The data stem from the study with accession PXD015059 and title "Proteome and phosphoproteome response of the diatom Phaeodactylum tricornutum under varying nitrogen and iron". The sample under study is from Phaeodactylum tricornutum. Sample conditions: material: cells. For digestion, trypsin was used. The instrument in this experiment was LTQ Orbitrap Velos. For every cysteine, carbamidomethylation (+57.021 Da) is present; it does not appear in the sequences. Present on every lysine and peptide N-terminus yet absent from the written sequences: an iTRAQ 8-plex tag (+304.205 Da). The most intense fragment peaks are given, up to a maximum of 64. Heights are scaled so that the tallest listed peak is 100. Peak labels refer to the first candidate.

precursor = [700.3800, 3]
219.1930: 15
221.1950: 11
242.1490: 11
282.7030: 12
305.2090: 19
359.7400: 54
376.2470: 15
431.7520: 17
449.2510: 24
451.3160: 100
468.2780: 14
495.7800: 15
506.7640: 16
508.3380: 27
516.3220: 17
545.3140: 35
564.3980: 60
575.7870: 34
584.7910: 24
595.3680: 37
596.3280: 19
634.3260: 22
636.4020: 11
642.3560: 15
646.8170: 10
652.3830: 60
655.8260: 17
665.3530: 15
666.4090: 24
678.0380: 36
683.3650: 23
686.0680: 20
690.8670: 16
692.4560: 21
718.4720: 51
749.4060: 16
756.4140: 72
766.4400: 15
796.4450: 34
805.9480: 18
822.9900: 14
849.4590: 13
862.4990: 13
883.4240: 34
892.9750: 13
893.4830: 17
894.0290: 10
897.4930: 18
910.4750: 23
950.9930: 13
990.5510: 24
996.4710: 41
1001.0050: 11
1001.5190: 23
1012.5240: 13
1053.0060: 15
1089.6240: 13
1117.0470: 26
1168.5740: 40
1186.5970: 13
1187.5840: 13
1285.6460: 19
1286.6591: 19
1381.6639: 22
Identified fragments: y1 at 451.32, y4 at 718.47, y4^2+ at 359.74, b3 at 636.40, b10 at 1381.66, intact tag at 305.21
Possible sequences:
  FAILDDDDTAPAVK (0.60)
Precursor neutral mass: 2098.118 Da